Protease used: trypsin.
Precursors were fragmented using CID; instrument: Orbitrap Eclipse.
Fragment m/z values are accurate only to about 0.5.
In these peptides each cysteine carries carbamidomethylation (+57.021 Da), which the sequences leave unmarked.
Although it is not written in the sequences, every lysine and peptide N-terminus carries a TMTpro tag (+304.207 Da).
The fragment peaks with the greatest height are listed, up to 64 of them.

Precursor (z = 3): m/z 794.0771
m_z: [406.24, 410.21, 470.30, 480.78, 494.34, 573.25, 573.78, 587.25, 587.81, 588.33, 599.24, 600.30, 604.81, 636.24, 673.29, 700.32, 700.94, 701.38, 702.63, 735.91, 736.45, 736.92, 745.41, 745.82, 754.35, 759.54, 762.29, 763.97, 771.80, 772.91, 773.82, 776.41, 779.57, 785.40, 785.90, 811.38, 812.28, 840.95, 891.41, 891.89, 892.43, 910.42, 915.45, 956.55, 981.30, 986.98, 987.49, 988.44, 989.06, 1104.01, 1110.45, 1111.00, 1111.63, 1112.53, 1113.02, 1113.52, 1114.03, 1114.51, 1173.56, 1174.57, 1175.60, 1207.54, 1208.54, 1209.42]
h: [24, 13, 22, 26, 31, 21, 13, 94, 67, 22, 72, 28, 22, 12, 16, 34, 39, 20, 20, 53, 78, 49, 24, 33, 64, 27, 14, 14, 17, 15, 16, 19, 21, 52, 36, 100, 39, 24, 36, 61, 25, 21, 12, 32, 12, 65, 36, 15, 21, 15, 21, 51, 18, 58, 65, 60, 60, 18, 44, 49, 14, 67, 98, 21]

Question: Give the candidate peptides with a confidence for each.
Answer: RPLGCVWPEAVPDEHTGR, 0.99

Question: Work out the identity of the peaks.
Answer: 406.24 -> y7++, 470.30 -> y4, 494.34 -> b6++, 587.25 -> b7++, 599.24 -> y5, 600.30 -> y5 isotope, 700.32 -> b9++, 735.91 -> b10++, 776.41 -> b11-H2O++, 785.40 -> b11++, 811.38 -> y7, 812.28 -> y7 isotope, 891.89 -> b13++, 910.42 -> y8, 981.30 -> y9, 987.49 -> b6, 988.44 -> b6 isotope, 1104.01 -> b17++, 1110.45 -> y10, 1173.56 -> b7, 1207.54 -> y11

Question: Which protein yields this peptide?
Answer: TraB protein (KY5_2571, A0A291Q7A6), residues 331 to 348.